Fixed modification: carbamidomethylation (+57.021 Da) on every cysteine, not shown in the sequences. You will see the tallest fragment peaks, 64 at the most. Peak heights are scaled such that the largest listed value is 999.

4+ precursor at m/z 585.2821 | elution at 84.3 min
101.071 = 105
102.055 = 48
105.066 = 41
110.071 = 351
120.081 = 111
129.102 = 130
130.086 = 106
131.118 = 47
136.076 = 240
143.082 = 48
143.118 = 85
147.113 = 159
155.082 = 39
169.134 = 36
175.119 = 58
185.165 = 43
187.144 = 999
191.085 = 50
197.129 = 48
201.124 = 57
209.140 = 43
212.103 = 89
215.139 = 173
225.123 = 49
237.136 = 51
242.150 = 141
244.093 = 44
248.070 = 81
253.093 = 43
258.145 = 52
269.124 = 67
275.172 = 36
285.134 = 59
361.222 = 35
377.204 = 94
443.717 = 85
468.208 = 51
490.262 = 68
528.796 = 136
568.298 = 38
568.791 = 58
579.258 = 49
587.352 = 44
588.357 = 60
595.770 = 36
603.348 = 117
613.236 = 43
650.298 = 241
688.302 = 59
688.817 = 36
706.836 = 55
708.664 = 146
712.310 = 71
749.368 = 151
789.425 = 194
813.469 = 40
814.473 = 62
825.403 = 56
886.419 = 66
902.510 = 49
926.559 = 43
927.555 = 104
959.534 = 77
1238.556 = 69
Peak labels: 147.11: y1 +K, 377.20: y3 +TE, 579.26: y5 +SD, 650.30: y6 +A, 749.37: y7 +V, 886.42: y8 +H, 443.72: y8++, 706.84: y12++, 708.66: y18+++, 215.14: b2 +TL, 129.10: y1-H2O, 130.09: y1-NH3, 258.15: y2-H2O, 197.13: b2-H2O, 187.14: a2, 201.12: int(LS), 209.14: int(HV-CO), 237.14: int(HV), 248.07: int(SC), 253.09: int(DH), 102.06: immonium E, 110.07: immonium H, 136.08: immonium Y
Proposed peptide: TLSCLDHVISYYHVASDTEK, very likely
Modified residues: only the fixed ones
Molecular formula: C102H156N26O35S
Error: +2.0 ppm
Precursor neutral mass: 2337.099 Da

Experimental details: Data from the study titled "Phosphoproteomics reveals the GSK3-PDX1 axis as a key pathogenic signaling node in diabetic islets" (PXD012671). Species listed for the study: Homo sapiens and Mus musculus. Sample details: material: pancreatic islets. Proteins were subjected to digestion with trypsin. Precursors were fragmented using HCD; instrument: Q Exactive.